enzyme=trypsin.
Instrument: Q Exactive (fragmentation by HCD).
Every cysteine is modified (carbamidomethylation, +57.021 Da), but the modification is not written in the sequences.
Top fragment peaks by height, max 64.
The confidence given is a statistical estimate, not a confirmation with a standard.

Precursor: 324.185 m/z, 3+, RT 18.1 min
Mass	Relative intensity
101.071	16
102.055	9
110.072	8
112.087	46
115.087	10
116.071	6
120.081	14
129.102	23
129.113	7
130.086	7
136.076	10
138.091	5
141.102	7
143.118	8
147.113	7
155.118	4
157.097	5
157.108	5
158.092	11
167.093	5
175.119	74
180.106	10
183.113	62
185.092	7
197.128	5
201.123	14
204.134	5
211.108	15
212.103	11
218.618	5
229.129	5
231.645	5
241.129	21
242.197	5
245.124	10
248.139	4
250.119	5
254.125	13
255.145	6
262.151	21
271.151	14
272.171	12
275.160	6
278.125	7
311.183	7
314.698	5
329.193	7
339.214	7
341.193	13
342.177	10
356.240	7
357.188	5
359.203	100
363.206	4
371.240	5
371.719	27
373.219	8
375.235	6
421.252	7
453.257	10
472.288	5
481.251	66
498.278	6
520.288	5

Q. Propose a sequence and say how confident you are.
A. EVNRIPSR, probability 0.99

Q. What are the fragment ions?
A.
175.119,y1
262.151,y2
359.203,y3
180.106,y3++
472.288,y4
314.698,y5++
371.719,y6++
421.252,y7++
157.108,y1-H2O
158.092,y1-NH3
245.124,y2-NH3
341.193,y3-H2O
342.177,y3-NH3
363.206,y6-NH3++
211.108,b2-H2O
481.251,b4-H2O
241.129,b4-H2O++
102.055,a1
201.123,a2
157.097,internal PS-CO
185.092,internal PS
271.151,internal NR
112.087,R-NH3 immonium
129.113,R immonium

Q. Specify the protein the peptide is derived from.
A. VWFD domain-containing protein (BOX15_Mlig026472g1, A0A267H9D8), residues 1019 to 1026; the same sequence is also encoded elsewhere (other genes: 2).

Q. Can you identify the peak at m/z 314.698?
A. m/z 314.698 is labelled y5++, which refers to the last 5 residues (RIPSR), charge 2+.

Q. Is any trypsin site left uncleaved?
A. 1 found, after R4.